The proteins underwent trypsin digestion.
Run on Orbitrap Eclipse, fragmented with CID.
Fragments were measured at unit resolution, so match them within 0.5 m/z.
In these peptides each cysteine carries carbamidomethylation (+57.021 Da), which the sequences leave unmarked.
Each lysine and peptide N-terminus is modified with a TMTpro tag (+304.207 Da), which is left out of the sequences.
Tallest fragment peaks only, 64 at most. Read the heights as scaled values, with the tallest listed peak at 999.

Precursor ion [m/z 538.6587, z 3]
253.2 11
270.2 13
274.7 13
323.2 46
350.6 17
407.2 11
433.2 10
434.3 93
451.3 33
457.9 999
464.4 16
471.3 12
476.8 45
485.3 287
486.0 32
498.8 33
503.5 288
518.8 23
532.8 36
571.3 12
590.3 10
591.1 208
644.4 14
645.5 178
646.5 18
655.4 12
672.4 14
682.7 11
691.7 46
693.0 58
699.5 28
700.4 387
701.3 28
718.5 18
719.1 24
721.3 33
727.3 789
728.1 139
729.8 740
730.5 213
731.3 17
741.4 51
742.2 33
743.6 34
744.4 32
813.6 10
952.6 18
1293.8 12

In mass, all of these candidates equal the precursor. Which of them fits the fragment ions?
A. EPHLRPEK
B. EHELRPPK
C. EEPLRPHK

B
Matched b and y fragment ions: 3 for A, 13 for B and 3 for C.

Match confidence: confident, 99%
Peak labels: y3(2+) 323.2, b1 434.3, y1 451.3, y5(2+) 457.9, b5(2+) 485.3, prec-H2O(3+) 532.8, y7(2+) 591.1, y3 645.5, y3+i 646.5, b3 700.4, b3+i 701.3, b4 813.6